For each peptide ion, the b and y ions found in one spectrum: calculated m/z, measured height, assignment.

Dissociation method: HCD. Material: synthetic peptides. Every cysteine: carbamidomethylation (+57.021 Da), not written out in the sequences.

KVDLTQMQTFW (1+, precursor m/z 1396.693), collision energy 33
(205.097,2000) [y1]
(343.198,4299) [b3]
(352.166,1700) [y2]
(456.282,3501) [b4]
(557.329,4299) [b5]
(581.272,900) [y4]
(685.388,8701) [b6]
(712.312,700) [y5]
(816.428,10000) [b7]
(944.487,9399) [b8]
(1045.535,6899) [b9]
(1192.603,6299) [b10]

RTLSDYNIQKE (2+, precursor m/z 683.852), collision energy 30
(276.155,6899) [y2]
(371.240,500) [b3]
(404.214,1600) [y3]
(425.706,900) [b7(2+)]
(482.248,600) [b8(2+)]
(517.298,600) [y4]
(573.299,4700) [b5]
(610.325,500) [b10(2+)]
(736.362,1400) [b6]
(794.404,1200) [y6]
(850.405,8701) [b7]
(963.489,6899) [b8]
(1091.548,10000) [b9]

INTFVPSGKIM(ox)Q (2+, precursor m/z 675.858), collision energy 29
(147.076,200) [y1]
(228.134,1600) [b2]
(294.112,300) [y2]
(329.182,1899) [b3]
(388.702,500) [y7(2+)]
(407.196,200) [y3]
(438.236,100) [y8(2+)]
(476.250,900) [b4]
(529.306,300) [b10(2+)]
(535.291,100) [y4]
(575.319,600) [b5]
(592.312,400) [y5]
(679.344,300) [y6]
(776.397,10000) [y7]
(875.466,1200) [y8]
(1022.534,400) [y9]
(1123.582,300) [y10]

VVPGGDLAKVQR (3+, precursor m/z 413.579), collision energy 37
(175.119,4900) [y1]
(199.144,2400) [b2]
(265.674,700) [y4(2+)]
(301.193,1000) [y5(2+)]
(303.178,3101) [y2]
(357.735,1300) [y6(2+)]
(402.246,7202) [y3]
(415.248,500) [y7(2+)]
(443.759,900) [y8(2+)]
(472.270,5098) [y9(2+)]
(520.796,2100) [y10(2+)]
(530.341,7202) [y4]
(601.378,8999) [y5]
(714.462,5000) [y6]
(829.489,1200) [y7]
(886.510,2400) [y8]
(943.532,10000) [y9]

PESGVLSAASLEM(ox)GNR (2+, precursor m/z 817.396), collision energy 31
(175.119,1801) [y1]
(227.103,7798) [b2]
(289.162,200) [y2]
(314.135,4399) [b3]
(346.183,1100) [y3]
(371.156,4500) [b4]
(470.225,6602) [b5]
(493.219,1300) [y4]
(583.309,2800) [b6]
(622.261,1100) [y5]
(670.341,800) [b7]
(735.345,1200) [y6]
(741.378,500) [b8]
(812.415,600) [b9]
(822.377,3701) [y7]
(893.415,4500) [y8]
(899.447,300) [b10]
(964.452,4299) [y9]
(1051.484,10000) [y10]
(1164.568,7900) [y11]
(1263.636,600) [y12]
(1320.658,1300) [y13]
(1407.690,2900) [y14]
(1536.732,400) [y15]

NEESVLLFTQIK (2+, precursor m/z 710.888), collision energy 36
(147.113,1600) [y1]
(244.093,10000) [b2]
(260.197,2400) [y2]
(373.135,4399) [b3]
(388.255,2000) [y3]
(460.167,1200) [b4]
(489.303,6802) [y4]
(559.236,100) [b5]
(636.372,6899) [y5]
(672.320,100) [b6]
(749.456,5801) [y6]
(862.540,7002) [y7]
(961.608,1600) [y8]
(1048.640,2700) [y9]
(1177.683,2000) [y10]

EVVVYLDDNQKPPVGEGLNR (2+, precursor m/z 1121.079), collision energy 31
(175.119,400) [y1]
(229.118,1600) [b2]
(289.162,200) [y2]
(328.187,2600) [b3]
(427.255,1300) [b4]
(459.267,1000) [y4]
(588.310,200) [y5]
(590.318,800) [b5]
(645.331,1000) [y6]
(703.403,300) [b6]
(712.368,300) [y13(2+)]
(744.400,100) [y7]
(769.882,100) [y14(2+)]
(818.429,200) [b7]
(826.424,300) [y15(2+)]
(841.453,900) [y8]
(907.955,400) [y16(2+)]
(933.456,100) [b8]
(938.505,10000) [y9]
(957.489,500) [y17(2+)]
(1007.024,300) [y18(2+)]
(1047.499,200) [b9]
(1066.600,1000) [y10]
(1175.558,300) [b10]
(1194.659,300) [y11]
(1303.653,100) [b11]
(1308.702,700) [y12]
(1400.706,200) [b12]
(1423.729,500) [y13]
(1538.756,1000) [y14]
(1651.840,700) [y15]
(1653.848,100) [b15]
(1814.903,700) [y16]
(1913.972,200) [y17]

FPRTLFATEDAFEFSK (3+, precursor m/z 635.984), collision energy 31
(147.113,2300) [y1]
(234.145,3601) [y2]
(245.128,200) [b2]
(308.184,500) [b5(2+)]
(329.166,300) [y5(2+)]
(381.213,6001) [y3]
(381.719,500) [b6(2+)]
(401.230,600) [b3]
(417.237,300) [b7(2+)]
(467.761,500) [b8(2+)]
(502.277,800) [b4]
(510.256,4199) [y4]
(537.243,200) [y9(2+)]
(589.796,800) [b10(2+)]
(615.361,7300) [b5]
(657.324,6099) [y5]
(728.361,5000) [y6]
(762.430,7500) [b6]
(831.412,400) [y14(2+)]
(833.467,8701) [b7]
(843.388,10000) [y7]
(879.938,400) [y15(2+)]
(934.515,2100) [b8]
(972.431,4399) [y8]
(1063.557,600) [b9]
(1073.479,2500) [y9]
(1144.516,800) [y10]
(1178.584,600) [b10]
(1249.621,300) [b11]

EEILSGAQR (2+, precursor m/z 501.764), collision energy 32
(259.092,3501) [b2]
(303.178,100) [y2]
(316.180,400) [y6(2+)]
(372.177,200) [b3]
(372.722,200) [y7(2+)]
(431.236,600) [y4]
(518.268,800) [y5]
(631.352,10000) [y6]
(744.436,3999) [y7]
(873.479,400) [y8]

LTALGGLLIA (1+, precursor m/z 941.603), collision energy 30
(203.139,515) [y2]
(215.139,515) [b2]
(286.176,1340) [b3]
(316.223,206) [y3]
(399.260,1340) [b4]
(456.282,619) [b5]
(513.303,6597) [b6]
(626.387,10000) [b7]
(656.434,103) [y7]
(739.471,4331) [b8]
(852.555,515) [b9]